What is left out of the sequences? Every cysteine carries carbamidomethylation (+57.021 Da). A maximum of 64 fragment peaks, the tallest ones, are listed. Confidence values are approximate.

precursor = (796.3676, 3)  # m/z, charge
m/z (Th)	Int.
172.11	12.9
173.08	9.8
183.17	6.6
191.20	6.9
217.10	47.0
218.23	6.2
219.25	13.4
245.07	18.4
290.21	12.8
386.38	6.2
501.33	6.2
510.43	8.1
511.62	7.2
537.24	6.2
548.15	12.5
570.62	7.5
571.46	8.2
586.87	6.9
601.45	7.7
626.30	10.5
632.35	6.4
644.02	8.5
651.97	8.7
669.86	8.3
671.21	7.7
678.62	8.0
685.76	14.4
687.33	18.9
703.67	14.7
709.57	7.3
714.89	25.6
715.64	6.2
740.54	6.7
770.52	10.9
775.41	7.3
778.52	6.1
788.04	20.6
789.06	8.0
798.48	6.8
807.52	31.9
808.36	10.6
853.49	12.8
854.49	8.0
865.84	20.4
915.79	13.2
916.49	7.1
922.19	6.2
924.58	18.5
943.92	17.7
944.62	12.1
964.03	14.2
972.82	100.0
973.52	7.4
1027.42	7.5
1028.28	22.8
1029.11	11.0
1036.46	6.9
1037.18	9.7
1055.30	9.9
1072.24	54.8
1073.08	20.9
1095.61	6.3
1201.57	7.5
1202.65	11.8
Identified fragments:
  770.52 y7+
  671.21 y13++
  807.52 y16++ +GES
  915.79 y18++ +TD
  943.92 y19++ +G
  972.82 y20++ +G
  1036.46 y21++ +Q
  1072.24 y22++ +A
  245.07 b2+ +MI
  501.33 b5+ +AQG
  703.67 b15++
  865.84 b18++ +PDL
  626.30 y12-H2O++
  798.48 y16-H2O++
  1027.42 y21-H2O++
  217.10 a2+
Peptide: MIAQGGTDGESAETGPDLDRGPGR 90%
Share of listed intensity explained: 43%

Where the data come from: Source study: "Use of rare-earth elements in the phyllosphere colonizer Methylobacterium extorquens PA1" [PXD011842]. The sample was prepared from Methylorubrum extorquens PA1. Protein cleavage by trypsin. Data were collected with HCD fragmentation on Orbitrap Fusion. MS2 resolution: low (0.5 m/z tolerance).